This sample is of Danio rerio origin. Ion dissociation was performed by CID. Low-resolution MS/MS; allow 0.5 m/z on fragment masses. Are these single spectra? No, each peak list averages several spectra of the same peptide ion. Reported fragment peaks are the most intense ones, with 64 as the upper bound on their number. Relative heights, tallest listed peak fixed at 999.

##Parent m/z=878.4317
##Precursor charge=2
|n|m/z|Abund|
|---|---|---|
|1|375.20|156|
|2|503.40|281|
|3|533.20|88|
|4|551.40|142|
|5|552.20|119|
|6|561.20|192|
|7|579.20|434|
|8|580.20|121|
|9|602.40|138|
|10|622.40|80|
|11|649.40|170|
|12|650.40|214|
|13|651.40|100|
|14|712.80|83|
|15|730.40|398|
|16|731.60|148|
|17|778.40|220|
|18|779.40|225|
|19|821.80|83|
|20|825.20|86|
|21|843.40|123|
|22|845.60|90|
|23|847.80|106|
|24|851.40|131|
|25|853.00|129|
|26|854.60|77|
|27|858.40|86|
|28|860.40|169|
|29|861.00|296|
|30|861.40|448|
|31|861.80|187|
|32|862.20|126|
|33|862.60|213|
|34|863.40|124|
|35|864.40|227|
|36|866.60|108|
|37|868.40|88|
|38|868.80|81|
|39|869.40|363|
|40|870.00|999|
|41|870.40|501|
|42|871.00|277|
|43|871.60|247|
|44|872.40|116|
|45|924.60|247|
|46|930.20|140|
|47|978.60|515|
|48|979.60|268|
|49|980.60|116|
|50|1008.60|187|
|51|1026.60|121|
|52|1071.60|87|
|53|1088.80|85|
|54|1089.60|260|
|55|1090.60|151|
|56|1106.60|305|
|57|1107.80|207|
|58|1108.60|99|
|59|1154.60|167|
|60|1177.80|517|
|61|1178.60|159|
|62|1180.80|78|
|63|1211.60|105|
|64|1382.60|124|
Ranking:
#1 E[Glu->pyro-Glu]WGSHAQTFQVQSLR, 0.99
PTMs: cyclisation to pyroglutamate on E1
Calculated monoisotopic mass: 1754.8489 Da
Explained intensity: 51%
Peak assignments: 375.20: y3, 503.40: y4, 551.40: a5, 561.20: b5-H2O, 579.20: b5, 580.20: b5 iso1, 602.40: y5, 622.40: a6, 650.40: b6, 651.40: b6 iso1, 730.40: y6, 731.60: y6 iso1, 778.40: b7, 861.40: b8-H2O, 869.40: parent-H2O++, 870.40: parent-NH3++, 978.60: y8, 979.60: y8 iso1, 1008.60: b9-H2O, 1026.60: b9, 1089.60: y9-NH3, 1090.60: y9-NH3 iso1, 1106.60: y9, 1154.60: b10, 1177.80: y10